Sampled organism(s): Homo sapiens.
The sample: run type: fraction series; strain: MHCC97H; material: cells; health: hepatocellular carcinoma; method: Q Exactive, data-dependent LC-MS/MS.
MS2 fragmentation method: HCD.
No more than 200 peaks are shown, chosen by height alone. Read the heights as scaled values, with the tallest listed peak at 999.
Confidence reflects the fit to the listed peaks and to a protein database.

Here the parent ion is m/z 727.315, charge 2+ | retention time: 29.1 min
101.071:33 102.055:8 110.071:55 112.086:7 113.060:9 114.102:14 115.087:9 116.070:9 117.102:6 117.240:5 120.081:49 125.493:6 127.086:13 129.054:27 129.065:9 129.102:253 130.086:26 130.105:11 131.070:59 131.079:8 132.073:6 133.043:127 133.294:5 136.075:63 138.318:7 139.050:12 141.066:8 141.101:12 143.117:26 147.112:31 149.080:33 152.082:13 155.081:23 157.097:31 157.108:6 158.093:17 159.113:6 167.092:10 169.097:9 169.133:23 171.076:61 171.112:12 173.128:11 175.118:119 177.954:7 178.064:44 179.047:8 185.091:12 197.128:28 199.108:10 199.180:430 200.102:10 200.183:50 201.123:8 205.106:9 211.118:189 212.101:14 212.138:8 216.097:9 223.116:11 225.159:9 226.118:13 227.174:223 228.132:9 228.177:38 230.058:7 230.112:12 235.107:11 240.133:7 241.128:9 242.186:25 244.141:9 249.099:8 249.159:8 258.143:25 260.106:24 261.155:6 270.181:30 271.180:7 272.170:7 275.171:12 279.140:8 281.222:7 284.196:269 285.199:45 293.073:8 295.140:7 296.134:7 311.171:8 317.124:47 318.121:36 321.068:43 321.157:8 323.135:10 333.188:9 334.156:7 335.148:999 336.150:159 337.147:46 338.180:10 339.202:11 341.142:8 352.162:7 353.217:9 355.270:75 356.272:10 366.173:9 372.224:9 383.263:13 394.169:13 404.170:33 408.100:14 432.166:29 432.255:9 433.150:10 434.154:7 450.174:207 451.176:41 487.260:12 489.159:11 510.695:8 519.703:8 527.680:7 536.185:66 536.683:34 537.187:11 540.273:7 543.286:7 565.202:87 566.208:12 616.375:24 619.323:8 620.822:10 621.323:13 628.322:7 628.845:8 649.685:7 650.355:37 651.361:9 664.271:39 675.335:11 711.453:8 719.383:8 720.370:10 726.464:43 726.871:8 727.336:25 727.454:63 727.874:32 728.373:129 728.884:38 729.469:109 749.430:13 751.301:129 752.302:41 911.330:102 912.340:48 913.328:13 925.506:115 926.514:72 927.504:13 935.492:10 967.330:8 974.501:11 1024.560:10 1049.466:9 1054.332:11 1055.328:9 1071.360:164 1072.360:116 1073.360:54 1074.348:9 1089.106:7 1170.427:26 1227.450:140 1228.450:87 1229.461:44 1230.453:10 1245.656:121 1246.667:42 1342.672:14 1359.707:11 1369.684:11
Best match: LLGVC[Carbamidomethyl]C[Carbamidomethyl]SVDN[Deamidated]C[Carbamidomethyl]R
Est. probability: 99%
Competing matches: none found
Modifications: carbamidomethylation on C5, carbamidomethylation on C6, deamidation on N10 and carbamidomethylation on C11 | Molecular formula: C56H96N18O21S3 | Intensity explained: 64% | Cleavages seen: 10 of 11 | From protein: RNA-binding protein 47 (RBM47, A0AV96)
Assignments: 175.12 [y1], 335.15 [y2], 450.17 [y3], 565.20 [y4], 664.27 [y5], 751.30 [y6], 911.33 [y7], 1071.36 [y8], 536.19 [y8²⁺], 1170.43 [y9], 1227.45 [y10], 227.17 [b2], 284.20 [b3], 383.26 [b4], 157.11 [y1-H2O], 158.09 [y1-NH3], 318.12 [y2-NH3], 432.17 [y3-H2O], 433.15 [y3-NH3], 1054.33 [y8-NH3], 199.18 [a2], 355.27 [a4], 129.10 [internal GV-CO], 143.12 [internal LG-CO], 157.10 [internal GV], 171.11 [internal LG], 260.11 [internal VC[Carbamidomethyl]], 270.18 [internal LGV], 293.07 [internal C[Carbamidomethyl]C[Carbamidomethyl]-CO], 317.12 [internal GVC[Carbamidomethyl]], 321.07 [internal C[Carbamidomethyl]C[Carbamidomethyl]], 408.10 [internal C[Carbamidomethyl]C[Carbamidomethyl]S], 112.09 [immonium R-NH3], 133.04 [immonium C(cam)], 130.11 [internal GV-CO iso1], 200.18 [a2 iso1], 228.18 [b2 iso1], 285.20 [b3 iso1], 336.15 [y2 iso1], 356.27 [a4 iso1], 451.18 [y3 iso1], 536.68 [y8²⁺ iso1], 537.19 [y8²⁺ iso2], 566.21 [y4 iso1], 752.30 [y6 iso1], 912.34 [y7 iso1], 1055.33 [y8-NH3 iso1], 1072.36 [y8 iso1], 1073.36 [y8 iso2], 1228.45 [y10 iso1], 1229.46 [y10 iso2]